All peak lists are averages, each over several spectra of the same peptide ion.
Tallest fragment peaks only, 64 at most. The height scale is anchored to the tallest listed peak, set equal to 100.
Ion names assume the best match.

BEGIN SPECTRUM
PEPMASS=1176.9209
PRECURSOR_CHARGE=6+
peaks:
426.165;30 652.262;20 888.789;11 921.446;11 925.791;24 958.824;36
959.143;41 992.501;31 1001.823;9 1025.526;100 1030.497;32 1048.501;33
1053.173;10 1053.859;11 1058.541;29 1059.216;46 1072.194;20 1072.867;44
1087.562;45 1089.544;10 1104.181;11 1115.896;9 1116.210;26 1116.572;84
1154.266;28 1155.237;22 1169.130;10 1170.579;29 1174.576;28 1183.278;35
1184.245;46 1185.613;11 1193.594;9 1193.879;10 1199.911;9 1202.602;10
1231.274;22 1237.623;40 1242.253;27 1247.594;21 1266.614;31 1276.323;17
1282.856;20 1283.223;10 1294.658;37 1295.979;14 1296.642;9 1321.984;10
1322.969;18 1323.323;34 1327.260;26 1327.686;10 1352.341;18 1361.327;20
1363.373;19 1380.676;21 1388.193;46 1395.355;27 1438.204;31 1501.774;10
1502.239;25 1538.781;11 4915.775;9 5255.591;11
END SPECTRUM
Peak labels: y25++ at 1388.193 | y25+++ at 925.791 | y26+++ at 958.824 | y27+++ at 992.501 | y28+++ at 1025.526 | y29+++ at 1058.541 | y30+++ at 1087.562 | y31+++ at 1116.572 | y32+++ at 1154.266 | y33+++ at 1183.278 | y34+++ at 1237.623 | y37+++ at 1323.323 | y38+++ at 1352.341 | y39+++ at 1395.355 | b3+ at 426.165 | b5+ at 652.262 | b9+ at 1048.501 | b26++ at 1380.676 | b9-H2O+ at 1030.497 | y26+++ M+1 at 959.143
Top hit: DYFPEPVTVSWNSGALTSGVHTFPAVLQ[Deamidated]SSGLYSLSSVVTVPSSSLGTQTYIC[Carbamidomethyl]NVNHKPSNTKVDK
Estimated confidence: 0.25
Close rivals: DYFPEPVTVSWN[Deamidated]SGALTSGVHTFPAVLQSSGLYSLSSVVTVPSSSLGTQTYIC[Carbamidomethyl]NVNHKPSNTKVDK (confidence 0.20); DYFPEPVTVSWNSGALTSGVHTFPAVLQSSGLYSLSSVVTVPSSSLGTQ[Deamidated]TYIC[Carbamidomethyl]NVNHKPSNTKVDK (confidence 0.15); DYFPEPVTVSWNSGALTSGVHTFPAVLQSSGLYSLSSVVTVPSSSLGTQTYIC[Carbamidomethyl]N[Deamidated]VNHKPSNTKVDK (confidence 0.15); anything else (confidence 0.25)
The doubt is over which residue is modified.

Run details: Ion dissociation was performed by HCD.